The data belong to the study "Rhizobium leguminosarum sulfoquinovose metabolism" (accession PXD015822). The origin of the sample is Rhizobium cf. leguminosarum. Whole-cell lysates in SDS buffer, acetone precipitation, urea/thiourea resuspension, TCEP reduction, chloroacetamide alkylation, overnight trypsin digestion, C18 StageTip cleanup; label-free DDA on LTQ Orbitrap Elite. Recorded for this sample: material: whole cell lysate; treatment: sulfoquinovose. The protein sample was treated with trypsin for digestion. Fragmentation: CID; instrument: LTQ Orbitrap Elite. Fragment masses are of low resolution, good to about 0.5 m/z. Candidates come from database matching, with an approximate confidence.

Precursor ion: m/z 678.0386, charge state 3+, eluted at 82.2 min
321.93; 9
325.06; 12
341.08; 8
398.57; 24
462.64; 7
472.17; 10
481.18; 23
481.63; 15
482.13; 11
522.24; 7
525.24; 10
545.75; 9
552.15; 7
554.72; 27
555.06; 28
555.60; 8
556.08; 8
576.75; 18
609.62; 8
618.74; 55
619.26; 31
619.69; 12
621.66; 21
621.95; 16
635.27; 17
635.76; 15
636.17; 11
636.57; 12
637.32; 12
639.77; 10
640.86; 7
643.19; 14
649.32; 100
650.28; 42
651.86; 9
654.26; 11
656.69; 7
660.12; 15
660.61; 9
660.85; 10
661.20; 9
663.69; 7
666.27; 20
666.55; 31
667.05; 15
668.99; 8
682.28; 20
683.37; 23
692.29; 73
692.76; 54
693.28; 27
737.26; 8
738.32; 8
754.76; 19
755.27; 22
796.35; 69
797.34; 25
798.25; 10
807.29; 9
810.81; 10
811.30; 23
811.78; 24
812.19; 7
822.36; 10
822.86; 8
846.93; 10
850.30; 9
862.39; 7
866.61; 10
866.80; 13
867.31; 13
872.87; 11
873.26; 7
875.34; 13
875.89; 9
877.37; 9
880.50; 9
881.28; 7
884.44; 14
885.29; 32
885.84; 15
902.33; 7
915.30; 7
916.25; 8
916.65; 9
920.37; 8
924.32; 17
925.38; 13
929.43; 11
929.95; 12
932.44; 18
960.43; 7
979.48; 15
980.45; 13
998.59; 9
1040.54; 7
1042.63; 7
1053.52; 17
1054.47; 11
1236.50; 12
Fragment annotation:
649.32 y5
796.35 y6 +F
462.64 y7²⁺ +Q
1053.52 y8 +E
576.75 y9²⁺ +V
341.08 b3 +AIR
682.28 b6 +PML
880.50 b8 +PT
979.48 b9 +V
555.06 b10²⁺ +E
618.74 b11²⁺ +Q
692.29 b12²⁺ +F
822.36 b14²⁺ +PY
872.87 b15²⁺ +T
929.43 b16²⁺ +L
862.39 b8-H2O
924.32 y7 or y15²⁺
650.28 y5 M+1
797.34 y6 M+1
1054.47 y8 M+1
Candidates, best first:
* AIRPMLPTVEQFPYTLR | 0.99
PTMs: none
Mass error: -1.8 ppm
Intensity explained: 34%
Cleavages seen: 10 of 16
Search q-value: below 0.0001
Precursor neutral mass: 2031.094 Da